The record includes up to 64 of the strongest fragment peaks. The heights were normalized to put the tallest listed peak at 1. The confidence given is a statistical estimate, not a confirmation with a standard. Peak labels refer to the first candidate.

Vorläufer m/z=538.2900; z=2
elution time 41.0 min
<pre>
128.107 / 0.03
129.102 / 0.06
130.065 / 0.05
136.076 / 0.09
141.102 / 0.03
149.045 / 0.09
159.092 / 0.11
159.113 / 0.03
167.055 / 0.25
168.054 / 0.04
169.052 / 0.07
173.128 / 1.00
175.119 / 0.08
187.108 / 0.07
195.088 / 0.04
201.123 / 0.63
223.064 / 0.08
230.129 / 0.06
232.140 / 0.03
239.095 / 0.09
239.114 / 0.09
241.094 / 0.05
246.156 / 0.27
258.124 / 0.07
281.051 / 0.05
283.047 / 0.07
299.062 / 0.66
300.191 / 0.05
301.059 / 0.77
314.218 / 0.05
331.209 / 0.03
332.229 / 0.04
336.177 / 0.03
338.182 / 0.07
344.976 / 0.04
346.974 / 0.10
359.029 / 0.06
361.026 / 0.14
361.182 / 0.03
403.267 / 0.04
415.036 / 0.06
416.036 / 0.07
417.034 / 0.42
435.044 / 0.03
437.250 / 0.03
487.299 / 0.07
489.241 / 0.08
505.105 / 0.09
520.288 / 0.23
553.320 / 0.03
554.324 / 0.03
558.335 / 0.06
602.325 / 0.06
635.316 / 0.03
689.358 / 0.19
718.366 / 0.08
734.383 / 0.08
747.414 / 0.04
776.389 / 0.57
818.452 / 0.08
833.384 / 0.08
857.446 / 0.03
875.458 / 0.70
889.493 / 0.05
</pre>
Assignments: {"y1": 175.12, "y2": 246.16, "y3": 361.18, "y4": 489.24, "y5": 602.33, "y6": 689.36, "y7": 776.39, "y8": 875.46, "b2": 201.12, "b3": 300.19, "y6-H2O²⁺": 336.18, "y8-H2O": 857.45, "a2": 173.13, "internal-VS-CO": 159.11, "internal-VS": 187.11}
Sequences that fit:
* TVVSSLQDAR - 0.99
Calculated mass: 1074.5669 Da
Precursor error: -1.4 ppm
Matched intensity: 43%
Bond coverage: 8 of 9
Species: Phaffia rhodozyma
Order taken from the database: T1-V2

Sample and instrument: Species: Phaffia rhodozyma. Conditions of this sample: strain: CBS 6938; genotype: wild type; material: cells; time: 12 h culture; extract: K-ε-GG ubiquitin remnant peptide enrichment. Cleavage enzyme: trypsin. The mass spectrometer used was Q Exactive HF-X, with HCD as the fragmentation method.